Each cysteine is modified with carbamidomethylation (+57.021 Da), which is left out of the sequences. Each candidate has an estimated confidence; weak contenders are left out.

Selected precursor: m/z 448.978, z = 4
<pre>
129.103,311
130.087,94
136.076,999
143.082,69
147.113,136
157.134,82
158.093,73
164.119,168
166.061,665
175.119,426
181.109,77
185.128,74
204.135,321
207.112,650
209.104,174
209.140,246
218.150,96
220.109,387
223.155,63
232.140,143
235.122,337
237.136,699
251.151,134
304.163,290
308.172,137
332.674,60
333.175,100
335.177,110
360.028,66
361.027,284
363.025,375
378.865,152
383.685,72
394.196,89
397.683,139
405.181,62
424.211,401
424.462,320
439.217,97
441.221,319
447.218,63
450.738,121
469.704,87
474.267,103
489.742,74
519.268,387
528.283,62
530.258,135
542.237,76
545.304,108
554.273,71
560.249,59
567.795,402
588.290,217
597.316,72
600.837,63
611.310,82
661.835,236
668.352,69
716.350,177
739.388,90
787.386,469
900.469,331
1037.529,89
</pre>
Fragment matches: 136.076 [immonium Y], 237.136 [b(2)], 787.386 [y(6)], 175.119 [y(1)], 567.795 [y(9)²⁺], 424.211 [y(14)⁴⁺], 519.268 [y(8)²⁺], 900.469 [y(7)], 424.462 [y(14)⁴⁺ M+1], 441.221 [y(3)], 304.163 [y(2)], 209.140 [a(2)], 661.835 [y(11)²⁺], 588.290 [y(4)], 716.350 [y(5)], 209.104 [int. HA], 378.865 [y(9)³⁺], 308.172 [b(3)], 251.151 [int. HL], 450.738 [y(7)²⁺], 394.196 [y(6)²⁺], 1037.529 [y(8)], 611.310 [y(10)²⁺], 157.134 [int. LA-CO], 181.109 [int. HA-CO], 542.237 [int. QFHE], 185.128 [int. LA], 158.093 [y(1)-NH3], 554.273 [b(5)-H2O], 223.155 [int. HL-CO], 447.218 [b(8)²⁺]
Best candidate: VHAYTSPHLAQFHER
Probability correct: 99%
Not ruled out: nothing close
Modifications: none | Calculated mass: 1791.8805 Da | Bond coverage: 14 of 14 | Species: Paracoccus denitrificans

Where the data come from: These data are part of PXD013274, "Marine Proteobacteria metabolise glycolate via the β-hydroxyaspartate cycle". The sample is from Paracoccus denitrificans PD1222. Sample details: strain: PD1222; material: cells; time: mid-exponential phase; extract: SDS lysate, tryptic peptides (SP3). Digestion protease: trypsin. Instrument used: Q Exactive.